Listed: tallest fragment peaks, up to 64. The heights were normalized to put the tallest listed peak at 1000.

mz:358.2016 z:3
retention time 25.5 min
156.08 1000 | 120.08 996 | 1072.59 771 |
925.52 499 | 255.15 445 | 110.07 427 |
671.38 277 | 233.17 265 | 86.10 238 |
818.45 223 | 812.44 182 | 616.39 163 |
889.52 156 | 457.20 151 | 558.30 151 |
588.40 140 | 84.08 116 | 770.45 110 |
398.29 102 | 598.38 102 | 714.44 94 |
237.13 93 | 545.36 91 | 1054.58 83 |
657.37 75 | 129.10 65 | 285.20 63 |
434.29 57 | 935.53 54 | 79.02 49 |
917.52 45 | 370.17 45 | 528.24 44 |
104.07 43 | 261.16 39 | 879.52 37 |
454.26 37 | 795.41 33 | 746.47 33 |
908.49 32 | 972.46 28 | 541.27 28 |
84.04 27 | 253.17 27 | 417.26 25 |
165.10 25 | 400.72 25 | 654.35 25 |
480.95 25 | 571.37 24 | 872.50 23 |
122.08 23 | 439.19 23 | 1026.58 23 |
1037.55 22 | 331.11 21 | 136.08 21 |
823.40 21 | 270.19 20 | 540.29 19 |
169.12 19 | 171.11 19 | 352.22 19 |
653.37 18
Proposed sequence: FIRKASDVH (prob. 99%)
PTMs: none
Molecular formula: C48H77N15O13
Theoretical neutral mass: 1071.5825 Da
Precursor mass error: +0.4 ppm
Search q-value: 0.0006
Protein: Pyruvate kinase PKM (PKM, P14618)
Order not shown by the fragments: none
Peaks accounted for:
- y1, 156.08
- y2, 255.15
- y3, 370.17
- y4, 457.20
- y5, 528.24
- y7, 812.44
- y8, 925.52
- b2, 261.16
- b3, 417.26
- b4, 545.36
- b5, 616.39
- b6 2+, 352.22
- b7, 818.45
- b8, 917.52
- y2-H2O, 237.13
- y4-H2O, 439.19
- y7-NH3, 795.41
- y8-NH3, 908.49
- y8-H2O 2+, 454.26
- b5-H2O, 598.38
- b7-H2O 2+, 400.72
- a2, 233.17
- a5, 588.40
- a8, 889.52
- p, 1072.59
- int. IR, 270.19
- int. RK, 285.20
- int. IRK, 398.29
- Imm-K-NH3, 84.08
- Imm-L/I, 86.10
- Imm-H, 110.07
- Imm-F, 120.08

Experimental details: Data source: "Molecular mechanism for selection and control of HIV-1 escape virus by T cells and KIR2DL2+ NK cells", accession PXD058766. Species in the dataset: Homo sapiens and Human immunodeficiency virus 1. Note that the peptides were measured with no protease digestion. Acquired on Q Exactive HF.